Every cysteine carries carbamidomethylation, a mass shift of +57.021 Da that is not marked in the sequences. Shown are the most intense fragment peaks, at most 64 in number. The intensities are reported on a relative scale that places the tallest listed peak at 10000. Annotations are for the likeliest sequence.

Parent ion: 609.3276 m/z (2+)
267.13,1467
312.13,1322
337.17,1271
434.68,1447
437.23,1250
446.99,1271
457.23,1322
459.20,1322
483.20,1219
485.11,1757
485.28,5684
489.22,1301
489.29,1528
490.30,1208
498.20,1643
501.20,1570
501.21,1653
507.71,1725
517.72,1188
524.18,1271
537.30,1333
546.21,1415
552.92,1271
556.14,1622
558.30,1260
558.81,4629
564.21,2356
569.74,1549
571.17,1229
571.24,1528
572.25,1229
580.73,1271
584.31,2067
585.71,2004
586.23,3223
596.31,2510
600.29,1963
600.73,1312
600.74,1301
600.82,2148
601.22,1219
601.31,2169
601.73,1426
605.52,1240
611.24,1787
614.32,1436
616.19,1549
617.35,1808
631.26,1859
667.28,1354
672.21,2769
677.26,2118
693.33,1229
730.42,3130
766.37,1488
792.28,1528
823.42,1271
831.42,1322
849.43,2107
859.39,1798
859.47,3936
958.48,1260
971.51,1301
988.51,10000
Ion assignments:
617.35 y5
730.42 y6 +L
859.47 y7 +E
988.51 y8 +E
558.81 y9 2+ +K
601.31 b5
859.39 b7 +EE
958.48 b8 +V
600.82 precursor-NH3 2+
501.21 internal EELE
Best hit: TKEELEEVIK
Probability: 99%
PTMs: none
Elemental formula: C53H92N12O20
Error: -11.8 ppm
Matched intensity: 27%
Measured neutral mass: 1216.641 Da
Stretches of unproven order: I9-K10

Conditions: Experimental condition: organism: Macaca fascicularis; material: sperm. Proteolysis was carried out with trypsin. Data were collected on timsTOF Pro.